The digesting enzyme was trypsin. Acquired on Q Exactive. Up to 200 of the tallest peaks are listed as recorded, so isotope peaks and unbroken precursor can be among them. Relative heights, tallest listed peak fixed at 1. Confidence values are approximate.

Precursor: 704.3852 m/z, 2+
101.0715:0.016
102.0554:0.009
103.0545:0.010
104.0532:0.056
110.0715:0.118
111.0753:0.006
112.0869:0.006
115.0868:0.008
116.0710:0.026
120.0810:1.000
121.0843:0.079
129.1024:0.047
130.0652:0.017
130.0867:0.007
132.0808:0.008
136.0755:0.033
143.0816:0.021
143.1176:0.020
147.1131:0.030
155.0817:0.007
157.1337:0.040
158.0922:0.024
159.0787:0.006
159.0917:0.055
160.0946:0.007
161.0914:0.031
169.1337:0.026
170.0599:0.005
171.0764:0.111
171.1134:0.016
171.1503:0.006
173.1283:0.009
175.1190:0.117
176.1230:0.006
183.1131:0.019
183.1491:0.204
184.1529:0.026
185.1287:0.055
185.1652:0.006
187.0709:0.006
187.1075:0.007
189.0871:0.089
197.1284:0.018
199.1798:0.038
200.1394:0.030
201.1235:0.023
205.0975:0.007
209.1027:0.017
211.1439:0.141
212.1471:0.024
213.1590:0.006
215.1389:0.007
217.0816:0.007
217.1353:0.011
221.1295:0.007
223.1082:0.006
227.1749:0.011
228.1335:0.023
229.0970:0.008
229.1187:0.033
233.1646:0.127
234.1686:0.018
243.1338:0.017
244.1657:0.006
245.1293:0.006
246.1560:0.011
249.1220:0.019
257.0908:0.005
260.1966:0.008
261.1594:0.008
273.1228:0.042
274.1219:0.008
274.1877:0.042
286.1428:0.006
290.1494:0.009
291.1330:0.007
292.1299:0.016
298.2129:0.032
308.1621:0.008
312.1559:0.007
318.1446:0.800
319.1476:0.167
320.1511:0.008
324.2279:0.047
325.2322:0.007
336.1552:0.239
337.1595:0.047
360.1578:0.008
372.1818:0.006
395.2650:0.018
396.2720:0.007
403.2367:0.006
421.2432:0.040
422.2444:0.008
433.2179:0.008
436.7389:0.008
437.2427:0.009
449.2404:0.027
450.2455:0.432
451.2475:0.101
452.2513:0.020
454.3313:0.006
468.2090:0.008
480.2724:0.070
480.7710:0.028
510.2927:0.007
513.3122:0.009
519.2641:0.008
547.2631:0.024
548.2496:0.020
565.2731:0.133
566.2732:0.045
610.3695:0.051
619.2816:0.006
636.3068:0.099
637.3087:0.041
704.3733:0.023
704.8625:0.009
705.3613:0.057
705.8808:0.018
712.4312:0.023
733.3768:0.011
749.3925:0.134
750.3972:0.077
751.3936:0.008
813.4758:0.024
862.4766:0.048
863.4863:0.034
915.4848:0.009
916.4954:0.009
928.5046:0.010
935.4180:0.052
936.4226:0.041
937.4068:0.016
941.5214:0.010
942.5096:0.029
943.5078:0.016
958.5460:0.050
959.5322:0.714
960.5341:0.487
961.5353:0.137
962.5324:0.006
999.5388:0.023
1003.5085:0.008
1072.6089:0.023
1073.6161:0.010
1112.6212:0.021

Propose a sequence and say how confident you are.
1. STFIPILAN(+0.98)GFAR (0.99)

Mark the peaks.
Imm-R-17 112.0869 | Imm-F 120.0810 | Imm-F 13C 121.0843 | internal LA-28 157.1337 | y1-17 158.0922 | a2 161.0914 | b2-18 171.0764 | y1 175.1190 | y1 13C 176.1230 | internal IP-28 183.1491 | internal IP-28 13C 184.1529 | internal LA 185.1287 | internal AN(+0.98) 187.0709 | b2 189.0871 | internal IL-28 199.1798 | internal GF 205.0975 | internal IP 211.1439 | internal IP 13C 212.1471 | internal TF-28 221.1295 | internal IL 227.1749 | internal FI-28 233.1646 | internal FI-28 13C 234.1686 | y2 246.1560 | internal TF 249.1220 | internal FI 261.1594 | internal ILA 298.2129 | a3 308.1621 | b3-18 318.1446 | b3-18 13C 319.1476 | b3-18 13C2 320.1511 | internal IPI 324.2279 | internal IPI 13C 325.2322 | b3 336.1552 | b3 13C 337.1595 | internal PILA 395.2650 | internal PILA 13C 396.2720 | a4 421.2432 | a4 13C 422.2444 | y4-17 433.2179 | b4 449.2404 | y4 450.2455 | y4 13C 451.2475 | y4 13C2 452.2513 | y9^2 480.2724 | y9^2 13C 480.7710 | internal PILAN(+0.98) 510.2927 | y5-17 548.2496 | y5 565.2731 | y5 13C 566.2732 | y6-17 619.2816 | y6 636.3068 | y6 13C 637.3087 | y7 749.3925 | y7 13C 750.3972 | y7 13C2 751.3936 | y8 862.4766 | y8 13C 863.4863 | y9-17 942.5096 | y9-17 13C 943.5078 | y9 959.5322 | y9 13C 960.5341 | y9 13C2 961.5353 | y9 13C3 962.5324 | y10 1072.6089 | y10 13C 1073.6161

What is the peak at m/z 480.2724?
The peak at m/z 480.2724 belongs to y9^2, i.e. the last 9 residues (PILANGFAR), charge 2+.

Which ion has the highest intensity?
The annotation at m/z 120.0810 is Imm-F, which stands for the immonium ion of phenylalanine.

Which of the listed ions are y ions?
y1, y2, y4, y5, y6, y7, y8, y9 and y10.

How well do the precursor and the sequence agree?
The error is 0.0 ppm relative to the theoretical m/z of 704.3852.